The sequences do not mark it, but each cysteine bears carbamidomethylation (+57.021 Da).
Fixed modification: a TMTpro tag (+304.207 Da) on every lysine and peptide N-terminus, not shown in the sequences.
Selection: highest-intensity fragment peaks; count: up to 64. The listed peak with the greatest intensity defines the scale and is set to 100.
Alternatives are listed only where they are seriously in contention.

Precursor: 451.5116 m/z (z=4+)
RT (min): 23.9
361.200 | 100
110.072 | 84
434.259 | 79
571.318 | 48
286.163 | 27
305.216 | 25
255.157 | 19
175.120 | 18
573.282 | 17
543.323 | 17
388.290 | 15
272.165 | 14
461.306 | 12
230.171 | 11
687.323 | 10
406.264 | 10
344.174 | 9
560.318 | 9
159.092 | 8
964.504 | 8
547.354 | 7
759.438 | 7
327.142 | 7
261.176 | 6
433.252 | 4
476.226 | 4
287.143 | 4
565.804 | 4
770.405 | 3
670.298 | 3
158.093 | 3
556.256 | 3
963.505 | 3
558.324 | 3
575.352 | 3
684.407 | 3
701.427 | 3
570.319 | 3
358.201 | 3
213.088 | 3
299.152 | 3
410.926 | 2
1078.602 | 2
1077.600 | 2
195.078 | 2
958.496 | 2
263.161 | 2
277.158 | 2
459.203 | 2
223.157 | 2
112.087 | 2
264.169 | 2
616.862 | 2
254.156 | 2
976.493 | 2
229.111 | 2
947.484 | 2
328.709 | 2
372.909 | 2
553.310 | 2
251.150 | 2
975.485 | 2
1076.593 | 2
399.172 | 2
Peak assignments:
y1 +R: 175.12
y2 +W: 361.20
y3 +D: 476.23
y4 +P: 573.28
y4 2+: 287.14
y5 +N: 687.32
y6 2+ +K: 560.32
y7 2+ +I: 616.86
b1 +E: 434.26
b2 +H: 571.32
b2 2+: 286.16
b3 +I: 684.41
b4 3+ +K: 372.91
b5 3+ +N: 410.93
y1-NH3: 158.09
y2-NH3: 344.17
y3-NH3: 459.20
y4-NH3: 556.26
y5-NH3: 670.30
b2-H2O: 553.31
b2-H2O 2+: 277.16
a1: 406.26
a2: 543.32
int. PD: 213.09
int. HI-CO: 223.16
int. HI: 251.15
int. KN: 547.35
int. KNPD: 759.44
Imm-H: 110.07
Imm-R-NH3: 112.09
Imm-W: 159.09
cleaved tag: 305.22
What it could be:
#1 EHIKNPDWR: 0.99
Theoretical neutral mass: 1802.0084 Da
Precursor mass error: +4.9 ppm
Matched intensity: 77%
Backbone bonds with an ion: 8 of 8
From protein: Importin subunit beta-1 (Kpnb1, P70168)
Taxon: Mus musculus
Observed mass: 1802.017 Da

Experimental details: Species of origin: Mus musculus. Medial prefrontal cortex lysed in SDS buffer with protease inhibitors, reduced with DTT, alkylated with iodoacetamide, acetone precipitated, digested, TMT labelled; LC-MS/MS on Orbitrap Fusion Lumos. The sample: material: medial prefrontal cortex. Proteolysis was carried out with trypsin. Spectrometer: Orbitrap Fusion Lumos.